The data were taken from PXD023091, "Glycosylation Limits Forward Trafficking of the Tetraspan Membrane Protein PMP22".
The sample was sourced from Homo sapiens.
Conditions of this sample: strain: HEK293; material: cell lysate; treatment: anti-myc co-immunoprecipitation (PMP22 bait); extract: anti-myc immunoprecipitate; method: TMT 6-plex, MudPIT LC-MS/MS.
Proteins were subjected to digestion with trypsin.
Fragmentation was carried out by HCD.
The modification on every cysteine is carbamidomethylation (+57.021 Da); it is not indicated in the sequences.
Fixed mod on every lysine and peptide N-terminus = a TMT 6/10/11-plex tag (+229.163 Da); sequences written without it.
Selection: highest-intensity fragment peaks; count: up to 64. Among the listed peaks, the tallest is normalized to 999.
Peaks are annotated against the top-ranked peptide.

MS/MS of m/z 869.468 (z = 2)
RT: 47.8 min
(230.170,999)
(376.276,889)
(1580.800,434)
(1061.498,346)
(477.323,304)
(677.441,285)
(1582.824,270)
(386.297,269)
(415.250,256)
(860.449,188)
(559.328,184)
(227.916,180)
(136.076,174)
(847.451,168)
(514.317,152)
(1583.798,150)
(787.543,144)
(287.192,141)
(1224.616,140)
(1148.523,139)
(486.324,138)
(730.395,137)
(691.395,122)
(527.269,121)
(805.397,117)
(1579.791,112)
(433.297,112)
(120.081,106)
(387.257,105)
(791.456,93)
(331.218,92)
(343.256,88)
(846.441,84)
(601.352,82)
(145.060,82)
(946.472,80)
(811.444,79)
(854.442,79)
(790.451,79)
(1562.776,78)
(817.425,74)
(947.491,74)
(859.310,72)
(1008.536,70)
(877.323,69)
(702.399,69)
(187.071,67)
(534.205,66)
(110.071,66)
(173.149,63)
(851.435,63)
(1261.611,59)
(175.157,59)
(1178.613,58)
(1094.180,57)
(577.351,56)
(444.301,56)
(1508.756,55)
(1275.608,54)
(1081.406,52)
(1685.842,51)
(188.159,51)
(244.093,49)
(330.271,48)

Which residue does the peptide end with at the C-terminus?
It is lysine (K).

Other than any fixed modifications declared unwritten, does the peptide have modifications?
No reportable modification.

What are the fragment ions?
376.276 y1 +K | 477.323 y2 +T | 677.441 y4 +SI | 1008.536 y7 +SED | 1224.616 y9 +SE | 287.192 b1 +G | 415.250 b2 +Q | 514.317 b3 +V | 601.352 b4 +S | 730.395 b5 +E | 817.425 b6 +S | 946.472 b7 +E | 1061.498 b8 +D | 1148.523 b9 +S | 1261.611 b10 +I | 387.257 a2 | 486.324 a3 | 702.399 a5 | 230.170 whole tag

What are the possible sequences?
GQVSESEDSITK (0.99)